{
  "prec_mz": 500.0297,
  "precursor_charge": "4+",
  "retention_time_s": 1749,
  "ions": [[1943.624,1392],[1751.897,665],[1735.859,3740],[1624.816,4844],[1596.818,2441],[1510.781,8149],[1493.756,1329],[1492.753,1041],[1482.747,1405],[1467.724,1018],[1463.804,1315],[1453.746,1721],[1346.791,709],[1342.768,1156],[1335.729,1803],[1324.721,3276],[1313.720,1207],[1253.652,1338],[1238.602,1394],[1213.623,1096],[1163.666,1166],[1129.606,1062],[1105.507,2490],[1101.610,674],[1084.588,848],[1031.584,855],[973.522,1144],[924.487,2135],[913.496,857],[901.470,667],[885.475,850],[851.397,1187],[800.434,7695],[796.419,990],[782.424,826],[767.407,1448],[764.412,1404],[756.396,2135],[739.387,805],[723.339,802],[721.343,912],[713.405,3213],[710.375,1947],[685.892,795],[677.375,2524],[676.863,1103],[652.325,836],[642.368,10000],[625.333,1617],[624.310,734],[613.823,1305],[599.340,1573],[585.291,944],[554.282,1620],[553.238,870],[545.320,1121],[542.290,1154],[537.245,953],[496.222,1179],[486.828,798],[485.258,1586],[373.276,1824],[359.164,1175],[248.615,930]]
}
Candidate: RDSHGVAQVRFVTGNKIL
Confidence: secure, 99%
Chemical formula: C87H145N29O25 | Mass error: -3.5 ppm | Share of listed intensity explained: 36% | Source protein: Small ribosomal subunit protein uS15 (RPS13, P62277) | Location: 55-72 | Organism: Homo sapiens | Observed mass: 1996.090 Da
Fragment assignments: 248.615: b4²⁺ | 359.164: b3 | 373.276: y3 | 485.258: b13³⁺ | 496.222: b4 | 542.290: b15³⁺ | 553.238: b5 | 624.310: a6 | 652.325: b6 | 676.863: b12²⁺ | 723.339: b7 | 851.397: b8 | 924.487: b17-H2O²⁺ | 1253.652: b11 | 1453.746: b13 | 1492.753: b14-H2O | 1493.756: b14-NH3 | 1510.781: b14 | 1596.818: a15 | 1624.816: b15 | 1735.859: b16-NH3

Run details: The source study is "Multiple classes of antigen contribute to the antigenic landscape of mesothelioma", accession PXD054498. Sample: Homo sapiens. Sample conditions: material: pleural effusion cells; clinical group: epithelioid malignant pleural mesothelioma; extract: HLA class I peptides (W6/32 immunoprecipitation). Protease: none. Spectrometer: Bruker Daltonics timsTOF series.